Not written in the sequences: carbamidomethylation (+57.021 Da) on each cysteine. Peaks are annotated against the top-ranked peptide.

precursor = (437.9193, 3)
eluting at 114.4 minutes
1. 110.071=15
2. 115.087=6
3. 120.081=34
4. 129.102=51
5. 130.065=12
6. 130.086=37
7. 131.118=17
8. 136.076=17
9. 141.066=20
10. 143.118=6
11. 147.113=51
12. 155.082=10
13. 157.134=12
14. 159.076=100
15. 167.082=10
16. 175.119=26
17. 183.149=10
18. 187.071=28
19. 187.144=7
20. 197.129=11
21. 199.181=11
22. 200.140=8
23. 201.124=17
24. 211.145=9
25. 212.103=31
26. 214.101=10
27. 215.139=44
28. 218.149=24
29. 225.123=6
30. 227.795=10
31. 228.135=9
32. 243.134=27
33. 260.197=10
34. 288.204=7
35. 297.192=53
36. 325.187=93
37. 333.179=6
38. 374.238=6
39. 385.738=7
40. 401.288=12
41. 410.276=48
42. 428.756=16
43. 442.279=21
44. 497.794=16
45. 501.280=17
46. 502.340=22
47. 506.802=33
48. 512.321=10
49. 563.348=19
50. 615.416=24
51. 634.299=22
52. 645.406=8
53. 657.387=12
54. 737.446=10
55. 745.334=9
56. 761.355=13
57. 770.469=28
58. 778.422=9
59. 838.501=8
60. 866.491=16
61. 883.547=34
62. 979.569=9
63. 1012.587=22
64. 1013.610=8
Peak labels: 159.08 -> a2+; 129.10 -> y1-H2O+; 147.11 -> y1+; 130.09 -> y1-NH3+; 883.55 -> y7+; 506.80 -> y8++; 770.47 -> y6+; 187.07 -> b2+; 218.15 -> y2+; 1012.59 -> y8+; 442.28 -> y7++; 563.35 -> y9++; 201.12 -> y2-NH3+; 501.28 -> y4+; 497.79 -> y8-H2O++; 657.39 -> y5+; 512.32 -> int ELLR; 200.14 -> y2-H2O+; 385.74 -> y6++
Peptide candidates:
1. DALELLRPWAK (prob. 0.99)
PTMs: none
Molecular formula: C61H98N16O16
Precursor mass error: +1.1 ppm
Explained intensity: 41%
Cleavages seen: 8 of 10
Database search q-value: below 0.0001
Source protein: Tetratricopeptide repeat protein 39B (Ttc39b, Q8BYY4)
Position in protein: 88-98
Organism: Mus musculus
Observed mass: 1310.736 Da

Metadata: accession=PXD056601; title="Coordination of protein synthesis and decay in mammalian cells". The sample was obtained from Mus musculus. Enzyme used for proteolysis: trypsin. Precursors were fragmented using HCD; instrument: Orbitrap Exploris 480.